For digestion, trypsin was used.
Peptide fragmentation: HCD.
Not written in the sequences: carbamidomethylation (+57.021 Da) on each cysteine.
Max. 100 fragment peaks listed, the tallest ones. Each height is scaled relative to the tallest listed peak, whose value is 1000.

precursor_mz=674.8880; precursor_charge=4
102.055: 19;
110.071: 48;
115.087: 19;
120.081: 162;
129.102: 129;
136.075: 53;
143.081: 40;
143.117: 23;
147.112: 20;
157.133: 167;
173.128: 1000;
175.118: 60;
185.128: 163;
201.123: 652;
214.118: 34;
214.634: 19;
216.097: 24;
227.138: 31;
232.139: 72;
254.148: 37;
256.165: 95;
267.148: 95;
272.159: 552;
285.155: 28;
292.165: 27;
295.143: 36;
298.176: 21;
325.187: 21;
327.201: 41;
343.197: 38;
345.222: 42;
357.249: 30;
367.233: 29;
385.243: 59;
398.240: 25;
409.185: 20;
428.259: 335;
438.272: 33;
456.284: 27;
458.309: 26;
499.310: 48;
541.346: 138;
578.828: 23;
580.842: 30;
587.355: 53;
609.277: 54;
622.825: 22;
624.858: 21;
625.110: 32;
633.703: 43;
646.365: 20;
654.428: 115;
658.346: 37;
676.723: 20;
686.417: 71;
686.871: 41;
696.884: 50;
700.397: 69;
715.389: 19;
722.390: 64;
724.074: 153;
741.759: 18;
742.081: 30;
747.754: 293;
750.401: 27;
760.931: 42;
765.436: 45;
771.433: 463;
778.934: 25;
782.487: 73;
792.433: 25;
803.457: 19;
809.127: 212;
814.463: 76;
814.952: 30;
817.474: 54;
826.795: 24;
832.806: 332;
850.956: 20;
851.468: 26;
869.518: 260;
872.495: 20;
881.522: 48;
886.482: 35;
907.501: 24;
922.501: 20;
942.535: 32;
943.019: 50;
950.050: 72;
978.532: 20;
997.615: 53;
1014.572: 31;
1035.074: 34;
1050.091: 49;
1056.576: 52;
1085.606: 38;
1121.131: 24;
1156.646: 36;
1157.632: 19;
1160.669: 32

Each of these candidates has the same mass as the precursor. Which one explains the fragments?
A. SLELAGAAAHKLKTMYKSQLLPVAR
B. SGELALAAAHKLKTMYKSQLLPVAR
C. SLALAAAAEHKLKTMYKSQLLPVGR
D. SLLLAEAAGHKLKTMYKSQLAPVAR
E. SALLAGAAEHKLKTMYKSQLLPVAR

Option C, SLALAAAAEHKLKTMYKSQLLPVGR. For the b and y ions, the match counts are 5 for A, 3 for B, 35 for C, 5 for D and 11 for E.

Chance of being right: 99%
Fragment ions:
175.118: y(1)
232.139: y(2)
428.259: y(4)
214.634: y(4)(2+)
541.346: y(5)
654.428: y(6)
782.487: y(7)
869.518: y(8)
997.615: y(9)
499.310: y(9)(2+)
1160.669: y(10)
580.842: y(10)(2+)
646.365: y(11)(2+)
696.884: y(12)(2+)
760.931: y(13)(2+)
817.474: y(14)(2+)
881.522: y(15)(2+)
950.050: y(16)(2+)
633.703: y(16)(3+)
1014.572: y(17)(2+)
676.723: y(17)(3+)
1050.091: y(18)(2+)
700.397: y(18)(3+)
1085.606: y(19)(2+)
724.074: y(19)(3+)
1121.131: y(20)(2+)
747.754: y(20)(3+)
1156.646: y(21)(2+)
771.433: y(21)(3+)
809.127: y(22)(3+)
832.806: y(23)(3+)
624.858: y(23)(4+)
201.123: b(2)
272.159: b(3)
385.243: b(4)
456.284: b(5)
254.148: b(3)-H2O
367.233: b(4)-H2O
438.272: b(5)-H2O
173.128: a(2)
357.249: a(4)
115.087: internal-AA-CO
143.081: internal-AA
157.133: internal-LA-CO
185.128: internal-LA
214.118: internal-AAA
216.097: internal-SQ
256.165: internal-ALA
285.155: internal-AAAA
292.165: internal-YK
327.201: internal-ALAA
102.055: immonium E
110.071: immonium H
136.075: immonium Y
625.110: y(23)(4+) isotope
Probably co-isolated: FFNQQVEILGR/2 at m/z 675.86, with b(2) 295.143, y(3) 345.222, b(3) 409.185, y(4) 458.309, y(6) 686.417, y(8) 942.535, y(9) 1056.576